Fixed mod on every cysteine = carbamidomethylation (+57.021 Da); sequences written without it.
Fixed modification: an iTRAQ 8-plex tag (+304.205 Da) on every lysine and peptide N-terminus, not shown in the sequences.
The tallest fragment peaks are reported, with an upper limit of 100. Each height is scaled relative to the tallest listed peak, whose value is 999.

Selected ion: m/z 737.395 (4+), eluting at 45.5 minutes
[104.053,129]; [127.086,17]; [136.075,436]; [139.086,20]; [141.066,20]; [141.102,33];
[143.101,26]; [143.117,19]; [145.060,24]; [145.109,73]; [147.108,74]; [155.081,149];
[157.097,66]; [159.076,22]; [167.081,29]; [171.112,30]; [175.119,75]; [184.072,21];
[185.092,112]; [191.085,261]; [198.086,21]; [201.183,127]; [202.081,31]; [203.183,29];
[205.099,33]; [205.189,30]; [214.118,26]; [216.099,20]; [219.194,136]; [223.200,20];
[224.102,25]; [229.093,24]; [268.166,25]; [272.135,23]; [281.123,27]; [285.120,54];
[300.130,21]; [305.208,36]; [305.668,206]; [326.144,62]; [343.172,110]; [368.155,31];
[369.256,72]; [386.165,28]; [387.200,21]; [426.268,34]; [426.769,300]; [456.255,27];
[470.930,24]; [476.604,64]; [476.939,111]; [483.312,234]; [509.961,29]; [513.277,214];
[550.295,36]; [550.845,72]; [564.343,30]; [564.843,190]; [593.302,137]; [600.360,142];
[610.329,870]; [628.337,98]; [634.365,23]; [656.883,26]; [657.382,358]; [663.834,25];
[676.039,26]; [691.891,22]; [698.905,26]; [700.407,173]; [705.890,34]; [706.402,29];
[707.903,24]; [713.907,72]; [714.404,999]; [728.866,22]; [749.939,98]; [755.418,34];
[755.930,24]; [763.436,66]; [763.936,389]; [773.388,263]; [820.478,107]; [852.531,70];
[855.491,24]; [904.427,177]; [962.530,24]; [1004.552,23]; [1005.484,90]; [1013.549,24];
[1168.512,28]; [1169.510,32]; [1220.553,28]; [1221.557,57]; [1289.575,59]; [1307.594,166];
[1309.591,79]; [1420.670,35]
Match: KDLYANNVLSGGTTMYPGIAD(-18.01)R (good)
Modified residues: dehydration on D21; Calculated mass: 2945.5531 Da; Measured neutral mass: 2945.551 Da
Annotated peaks: 104.053: Imm-M, 127.086: int(PG-CO), 136.075: Imm-Y, 141.066: int(GT-H2O), 143.117: int(GI-CO), 145.060: int(SG), 155.081: int(PG), 159.076: int(GT), 171.112: int(GI), 175.119: y(1), 184.072: int(SGG-H2O), 202.081: int(SGG), 214.118: int(NV), 229.093: int(NN), 272.135: y(2), 300.130: int(ANN), 305.208: tag ion, 305.668: y(6)++, 326.144: y(3)-NH3, 343.172: y(3), 369.256: b(1)++, 387.200: y(7)++, 426.769: b(2)++, 456.255: y(4), 483.312: b(3)++, 513.277: y(5), 564.843: b(4)++, 593.302: y(6)-NH3, 600.360: b(5)++, 610.329: y(6), 657.382: b(6)++, 705.890: b(7)-NH3++, 714.404: b(7)++, 755.418: b(8)-NH3++, 763.936: b(8)++, 773.388: y(7), 820.478: b(9)++, 852.531: b(2), 855.491: b(10)-NH3++, 904.427: y(8), 962.530: b(13)-H2O++, 1005.484: y(9), 1013.549: b(14)-NH3++, 1220.553: y(12), 1289.575: y(13)-H2O, 1307.594: y(13), 1420.670: y(14)

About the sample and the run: The proteins were cleaved with trypsin. The experiment used Q Exactive as its mass spectrometer.